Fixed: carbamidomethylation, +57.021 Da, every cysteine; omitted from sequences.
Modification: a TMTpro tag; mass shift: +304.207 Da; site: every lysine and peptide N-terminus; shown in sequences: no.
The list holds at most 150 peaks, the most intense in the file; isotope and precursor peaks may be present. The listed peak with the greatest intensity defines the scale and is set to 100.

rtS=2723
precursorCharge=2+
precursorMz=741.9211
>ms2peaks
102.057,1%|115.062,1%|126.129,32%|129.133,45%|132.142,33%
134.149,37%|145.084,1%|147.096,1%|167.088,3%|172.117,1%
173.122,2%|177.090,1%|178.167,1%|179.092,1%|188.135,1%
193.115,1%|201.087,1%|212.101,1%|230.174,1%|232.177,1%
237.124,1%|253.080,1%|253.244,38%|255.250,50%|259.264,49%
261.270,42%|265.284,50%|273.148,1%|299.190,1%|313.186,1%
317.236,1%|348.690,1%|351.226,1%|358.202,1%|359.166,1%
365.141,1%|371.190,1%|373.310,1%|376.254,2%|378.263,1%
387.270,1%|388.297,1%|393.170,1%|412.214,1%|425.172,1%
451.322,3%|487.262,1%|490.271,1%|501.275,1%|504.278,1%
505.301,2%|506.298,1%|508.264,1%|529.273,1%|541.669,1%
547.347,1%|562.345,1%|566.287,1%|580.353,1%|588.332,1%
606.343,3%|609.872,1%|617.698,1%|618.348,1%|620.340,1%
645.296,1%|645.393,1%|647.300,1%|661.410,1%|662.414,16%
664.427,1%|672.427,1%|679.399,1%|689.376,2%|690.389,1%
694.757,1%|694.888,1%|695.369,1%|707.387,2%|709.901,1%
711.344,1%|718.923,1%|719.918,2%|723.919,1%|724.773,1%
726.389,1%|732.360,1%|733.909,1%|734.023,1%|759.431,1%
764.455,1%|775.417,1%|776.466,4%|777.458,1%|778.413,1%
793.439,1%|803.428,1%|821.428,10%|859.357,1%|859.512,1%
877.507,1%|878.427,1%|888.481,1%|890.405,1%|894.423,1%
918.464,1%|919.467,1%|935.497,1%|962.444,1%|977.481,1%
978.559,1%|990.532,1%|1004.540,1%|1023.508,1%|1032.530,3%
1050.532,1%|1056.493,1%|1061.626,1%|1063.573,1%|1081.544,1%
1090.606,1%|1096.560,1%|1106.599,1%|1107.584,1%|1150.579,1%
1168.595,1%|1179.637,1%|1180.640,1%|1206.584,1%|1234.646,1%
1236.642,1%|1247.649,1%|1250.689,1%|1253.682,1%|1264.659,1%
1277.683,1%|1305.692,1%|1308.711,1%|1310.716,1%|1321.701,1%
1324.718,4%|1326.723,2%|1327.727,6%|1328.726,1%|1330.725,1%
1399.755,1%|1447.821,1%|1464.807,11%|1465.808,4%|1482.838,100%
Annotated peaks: [(451.322, "y1"), (662.414, "y3"), (776.466, "y4"), (877.507, "y5"), (978.559, "y6"), (1107.584, "y7"), (376.254, "b1"), (505.301, "b2"), (606.343, "b3"), (707.387, "b4"), (821.428, "b5"), (1032.530, "b7"), (645.393, "y3-NH3"), (759.431, "y4-NH3"), (859.512, "y5-H2O"), (588.332, "b3-H2O"), (689.376, "b4-H2O"), (803.428, "b5-H2O"), (679.399, "a4"), (793.439, "a5"), (1004.540, "a7"), (1482.838, "precursor"), (126.129, "reporter"), (129.133, "reporter"), (132.142, "reporter"), (134.149, "reporter")]
Possible sequences:
1) AETTNPNK - 90%
Modifications: only the fixed ones; Chemical formula: C51[13C]14H109N13[15N]4O21; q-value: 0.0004; Order taken from the database: P6-N7

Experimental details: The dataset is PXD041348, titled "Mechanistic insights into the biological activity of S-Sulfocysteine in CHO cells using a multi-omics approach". Sample from Cricetulus griseus. Sample details: run type: fraction series; strain: CHO-K1 GS; material: cells; extract: tryptic peptides, high pH reversed-phase fraction; fraction: fraction 2. Digestion was done with trypsin. Mass spectrometer used: timsTOF Pro.